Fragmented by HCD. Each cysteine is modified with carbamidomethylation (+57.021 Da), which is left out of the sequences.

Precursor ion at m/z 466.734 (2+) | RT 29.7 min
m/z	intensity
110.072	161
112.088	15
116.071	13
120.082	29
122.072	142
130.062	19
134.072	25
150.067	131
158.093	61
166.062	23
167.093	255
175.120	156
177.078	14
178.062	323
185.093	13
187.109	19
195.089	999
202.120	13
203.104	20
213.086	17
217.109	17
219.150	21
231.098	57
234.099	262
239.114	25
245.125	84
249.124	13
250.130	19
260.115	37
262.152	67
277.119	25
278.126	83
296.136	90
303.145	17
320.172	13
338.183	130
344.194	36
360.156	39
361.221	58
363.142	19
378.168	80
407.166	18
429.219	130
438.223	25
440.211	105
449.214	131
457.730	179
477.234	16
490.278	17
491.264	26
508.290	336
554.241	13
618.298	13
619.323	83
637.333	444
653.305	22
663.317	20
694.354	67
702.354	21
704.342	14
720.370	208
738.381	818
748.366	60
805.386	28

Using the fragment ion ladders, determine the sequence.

A precursor at m/z 466.734 with charge 2+ means a neutral mass of 931.453 Da.

y series, C-terminal residue first, counted from water plus a proton (19.018):
y1 175.120: +156.102 = R
y2 262.152: +87.032 = S
y3 361.221: +99.069 = V
y4 508.290: +147.069 = F
y5 637.333: +129.043 = E
y6 738.381: +101.048 = T
What remains between the final y ion and the whole peptide (MH+)? 194.08 = perhaps G + H (order unknown)

Starting from a proton (1.007), the b series reads from the N-terminus:
b2 195.089: +194.082 = perhaps G + H (order unknown)
b3 296.136: +101.047 = T

What the steps support is <gap 194.082>TEFVSR; they leave the rest open.

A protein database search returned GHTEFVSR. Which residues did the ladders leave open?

194.082 = GH (calculated 194.080)
Peptide mass: 931.451 Da (calculated).

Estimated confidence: 99%
Explained peaks: 110.072 [immonium H], 112.088 [immonium R-NH3], 120.082 [immonium F], 158.093 [y1-NH3], 167.093 [a2], 175.120 [y1], 177.078 [b2-H2O], 187.109 [internal-VS], 195.089 [b2], 203.104 [internal-TE-CO], 213.086 [internal-TE-H2O], 231.098 [internal-TE], 239.114 [internal-HT], 245.125 [y2-NH3], 249.124 [internal-EF-CO], 262.152 [y2], 277.119 [internal-EF], 278.126 [b3-H2O], 296.136 [b3], 344.194 [y3-NH3], 360.156 [internal-TEF-H2O], 361.221 [y3], 378.168 [internal-TEF], 407.166 [b4-H2O], 429.219 [y7-H2O++], 438.223 [y7++], 457.730 [p-H2O++], 477.234 [internal-TEFV], 490.278 [y4-H2O], 491.264 [y4-NH3], 508.290 [y4], 554.241 [b5-H2O], 619.323 [y5-H2O], 637.333 [y5], 653.305 [b6-H2O], 720.370 [y6-H2O], 738.381 [y6]